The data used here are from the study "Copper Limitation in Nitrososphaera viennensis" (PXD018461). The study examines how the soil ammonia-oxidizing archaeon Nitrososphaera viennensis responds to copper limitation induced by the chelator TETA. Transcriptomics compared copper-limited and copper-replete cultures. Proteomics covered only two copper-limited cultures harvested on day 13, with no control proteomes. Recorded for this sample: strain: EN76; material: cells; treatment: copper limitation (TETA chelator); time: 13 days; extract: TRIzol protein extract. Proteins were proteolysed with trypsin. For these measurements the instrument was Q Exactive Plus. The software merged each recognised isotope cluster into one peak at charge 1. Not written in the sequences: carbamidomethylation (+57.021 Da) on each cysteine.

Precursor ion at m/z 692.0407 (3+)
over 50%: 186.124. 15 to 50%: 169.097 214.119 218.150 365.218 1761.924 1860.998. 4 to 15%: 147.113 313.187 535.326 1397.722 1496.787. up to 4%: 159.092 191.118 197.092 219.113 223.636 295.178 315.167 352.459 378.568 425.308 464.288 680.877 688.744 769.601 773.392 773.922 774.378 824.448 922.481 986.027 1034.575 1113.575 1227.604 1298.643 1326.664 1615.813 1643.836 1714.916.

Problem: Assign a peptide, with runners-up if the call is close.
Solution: NVVNTWLNVRDLDAVFAK
Assignment confidence: very high
Other possibilities: nothing close

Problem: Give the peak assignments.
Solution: y_1 147.11; y_2 218.15; y_3 365.22; y_4 464.29; y_5 535.33; y_9 1034.58; y_12 2+ 680.88; y_13 2+ 773.92; y_14 2+ 824.45; y_15 1761.92; y_16 1861.00; b_2 214.12; b_3 313.19; y_16-NH3 2+ 922.48; b_2-NH3 197.09; b_3-H2O 295.18; a_2 186.12; internal FA-CO 191.12; internal FA 219.11; internal VNT 315.17; imm(W) 159.09

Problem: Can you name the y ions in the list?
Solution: y1, y2, y3, y4, y5, y9, y12, y13, y14, y15 and y16.

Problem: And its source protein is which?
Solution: Large ribosomal subunit protein uL15 (rpl15p, A0A060HG71), residues 66 to 83.

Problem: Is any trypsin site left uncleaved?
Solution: Yes; the enzyme missed 1, after R10.